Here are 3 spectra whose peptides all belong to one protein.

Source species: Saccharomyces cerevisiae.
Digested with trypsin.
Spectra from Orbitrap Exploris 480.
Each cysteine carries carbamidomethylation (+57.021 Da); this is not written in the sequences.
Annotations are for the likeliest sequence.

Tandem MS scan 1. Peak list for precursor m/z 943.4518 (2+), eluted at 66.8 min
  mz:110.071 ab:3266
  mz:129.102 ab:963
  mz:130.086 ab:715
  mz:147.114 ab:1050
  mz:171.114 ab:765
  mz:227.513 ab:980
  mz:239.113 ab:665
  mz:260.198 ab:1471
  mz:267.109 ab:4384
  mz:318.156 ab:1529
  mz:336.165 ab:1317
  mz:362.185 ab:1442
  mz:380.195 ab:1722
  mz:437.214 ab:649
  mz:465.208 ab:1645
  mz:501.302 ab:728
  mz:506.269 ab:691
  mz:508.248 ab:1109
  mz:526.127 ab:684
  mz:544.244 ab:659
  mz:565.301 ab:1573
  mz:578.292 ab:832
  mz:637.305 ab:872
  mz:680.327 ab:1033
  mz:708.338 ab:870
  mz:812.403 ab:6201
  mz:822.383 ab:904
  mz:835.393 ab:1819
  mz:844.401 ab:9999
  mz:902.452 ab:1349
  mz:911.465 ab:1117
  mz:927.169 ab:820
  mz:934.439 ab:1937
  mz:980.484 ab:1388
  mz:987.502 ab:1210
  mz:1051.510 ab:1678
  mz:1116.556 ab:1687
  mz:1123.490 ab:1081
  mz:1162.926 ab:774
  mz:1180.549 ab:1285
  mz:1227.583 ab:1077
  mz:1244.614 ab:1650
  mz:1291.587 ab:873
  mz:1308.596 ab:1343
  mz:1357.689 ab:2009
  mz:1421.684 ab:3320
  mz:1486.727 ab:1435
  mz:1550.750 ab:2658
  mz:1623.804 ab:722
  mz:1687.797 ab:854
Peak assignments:
147.114 → y1
260.198 → y2
565.301 → y5
680.327 → y6
980.484 → y9
1051.510 → y10
1180.549 → y11
1308.596 → y12
1421.684 → y13
1550.750 → y14
1687.797 → y15
844.401 → y15++
336.165 → b3
465.208 → b4
578.292 → b5
835.393 → b7
129.102 → y1-H2O
130.086 → y1-NH3
501.302 → y5-CH4SO
1116.556 → y11-CH4SO
1244.614 → y12-CH4SO
1291.587 → y12-NH3
1357.689 → y13-CH4SO
1486.727 → y14-CH4SO
1623.804 → y15-CH4SO
812.403 → y15-CH4SO++
318.156 → b3-H2O
171.114 → a2
437.214 → a4
934.439 → p-H2O++
239.113 → int(HE-CO)
267.109 → int(HE)
380.195 → int(HEI)
508.248 → int(HEIQ)
110.071 → immonium H
Candidates:
1) TPHEIQEANSVDM[+15.9949]SALK: 99%

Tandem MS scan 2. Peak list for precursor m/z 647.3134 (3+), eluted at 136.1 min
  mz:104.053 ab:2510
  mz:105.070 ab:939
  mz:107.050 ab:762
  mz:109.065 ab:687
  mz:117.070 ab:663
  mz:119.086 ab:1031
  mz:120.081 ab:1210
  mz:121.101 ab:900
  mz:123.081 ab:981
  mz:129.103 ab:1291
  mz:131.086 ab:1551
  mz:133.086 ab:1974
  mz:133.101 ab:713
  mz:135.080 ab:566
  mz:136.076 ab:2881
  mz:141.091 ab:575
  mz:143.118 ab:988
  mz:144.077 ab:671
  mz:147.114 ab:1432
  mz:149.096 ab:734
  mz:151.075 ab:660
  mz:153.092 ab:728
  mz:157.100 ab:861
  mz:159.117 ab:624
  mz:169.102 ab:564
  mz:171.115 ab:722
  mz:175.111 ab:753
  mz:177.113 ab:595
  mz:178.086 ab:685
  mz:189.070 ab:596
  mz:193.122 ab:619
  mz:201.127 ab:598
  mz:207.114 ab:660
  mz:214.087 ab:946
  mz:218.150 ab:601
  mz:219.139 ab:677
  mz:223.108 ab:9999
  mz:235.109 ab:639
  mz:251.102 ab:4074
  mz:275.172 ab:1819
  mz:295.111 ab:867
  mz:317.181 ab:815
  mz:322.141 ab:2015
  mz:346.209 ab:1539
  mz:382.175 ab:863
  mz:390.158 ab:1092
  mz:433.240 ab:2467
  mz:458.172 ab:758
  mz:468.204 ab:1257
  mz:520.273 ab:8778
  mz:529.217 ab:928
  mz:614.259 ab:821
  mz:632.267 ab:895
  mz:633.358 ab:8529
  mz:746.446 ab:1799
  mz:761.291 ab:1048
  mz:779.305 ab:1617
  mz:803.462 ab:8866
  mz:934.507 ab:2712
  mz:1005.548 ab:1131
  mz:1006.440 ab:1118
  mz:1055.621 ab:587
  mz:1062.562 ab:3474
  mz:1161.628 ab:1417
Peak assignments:
147.114 → y1
218.150 → y2
275.172 → y3
346.209 → y4
433.240 → y5
520.273 → y6
633.358 → y7
317.181 → y7++
746.446 → y8
803.462 → y9
934.507 → y10
1005.548 → y11
1062.562 → y12
1161.628 → y13
251.102 → b2
322.141 → b3
632.267 → b5
779.305 → b6
1006.440 → b9
129.103 → y1-H2O
201.127 → y2-NH3
614.259 → b5-H2O
761.291 → b6-H2O
223.108 → a2
143.118 → int(GL-CO)
171.115 → int(GL)
189.070 → int(MG)
207.114 → int(YA-CO)
235.109 → int(YA)
295.111 → int(FM[+15.9949])
382.175 → int(AYF)
458.172 → int(YFM[+15.9949])
104.053 → immonium M
120.081 → immonium F
136.076 → immonium Y
Candidates:
1) SYAYFM[+15.9949]VGAMGLLSSAGAK: 99%

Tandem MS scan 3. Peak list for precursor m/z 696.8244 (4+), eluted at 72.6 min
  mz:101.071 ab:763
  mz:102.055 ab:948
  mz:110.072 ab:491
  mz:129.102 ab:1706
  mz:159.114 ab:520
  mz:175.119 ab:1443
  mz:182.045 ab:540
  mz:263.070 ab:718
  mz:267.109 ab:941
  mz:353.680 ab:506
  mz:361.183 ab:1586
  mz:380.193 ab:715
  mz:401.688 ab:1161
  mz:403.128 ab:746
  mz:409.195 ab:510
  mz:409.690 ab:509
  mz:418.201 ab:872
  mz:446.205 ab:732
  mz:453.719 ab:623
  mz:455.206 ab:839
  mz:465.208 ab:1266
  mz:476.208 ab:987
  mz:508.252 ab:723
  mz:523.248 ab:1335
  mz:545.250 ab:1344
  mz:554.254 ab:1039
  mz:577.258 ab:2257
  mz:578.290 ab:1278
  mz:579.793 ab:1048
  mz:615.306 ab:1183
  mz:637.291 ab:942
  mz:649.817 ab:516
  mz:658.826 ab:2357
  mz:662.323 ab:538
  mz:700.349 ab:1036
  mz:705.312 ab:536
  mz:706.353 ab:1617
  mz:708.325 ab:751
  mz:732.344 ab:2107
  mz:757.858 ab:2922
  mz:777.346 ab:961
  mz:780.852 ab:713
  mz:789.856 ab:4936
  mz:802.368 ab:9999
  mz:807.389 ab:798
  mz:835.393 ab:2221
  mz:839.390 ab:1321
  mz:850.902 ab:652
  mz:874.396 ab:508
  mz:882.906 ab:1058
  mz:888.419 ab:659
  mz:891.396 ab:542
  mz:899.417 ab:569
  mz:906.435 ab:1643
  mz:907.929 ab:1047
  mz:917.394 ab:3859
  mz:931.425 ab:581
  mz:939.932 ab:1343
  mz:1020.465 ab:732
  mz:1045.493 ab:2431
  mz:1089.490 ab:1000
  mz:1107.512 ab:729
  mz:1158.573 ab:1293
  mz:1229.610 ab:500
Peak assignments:
175.119 → y1
361.183 → y3
476.208 → y4
577.258 → y5
705.312 → y6
802.368 → y7
401.688 → y7++
917.394 → y8
1045.493 → y9
523.248 → y9++
1158.573 → y10
579.793 → y10++
1229.610 → y11
615.306 → y11++
658.826 → y12++
732.344 → y13++
789.856 → y14++
839.390 → y15++
882.906 → y16++
939.932 → y17++
465.208 → b4
578.290 → b5
706.353 → b6
353.680 → b6++
835.393 → b7
418.201 → b7++
906.435 → b8
453.719 → b8++
1020.465 → b9
1107.512 → b10
554.254 → b10++
649.817 → y12-H2O++
700.349 → y13-CH4SO++
757.858 → y14-CH4SO++
780.852 → y14-H2O++
807.389 → y15-CH4SO++
850.902 → y16-CH4SO++
874.396 → y16-NH3++
907.929 → y17-CH4SO++
931.425 → y17-NH3++
409.195 → b7-H2O++
409.690 → b7-NH3++
888.419 → b8-H2O
1089.490 → b10-H2O
545.250 → b10-H2O++
263.070 → int(DM[+15.9949])
267.109 → int(HE)
380.193 → int(HEI)
508.252 → int(HEIQ)
101.071 → immonium Q
102.055 → immonium E
110.072 → immonium H
Candidates:
1) TPHEIQEANSVDM[+15.9949]SALKDPQTDADR: 99%

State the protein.
Cytochrome b-c1 complex subunit Rieske, mitochondrial (RIP1, P08067).

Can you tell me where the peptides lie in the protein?
SYAYFMVGAMGLLSSAGAK (54-72), TPHEIQEANSVDMSALK (122-138), TPHEIQEANSVDMSALKDPQTDADR (122-146).

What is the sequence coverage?
44 of the 215 residues, or 20%.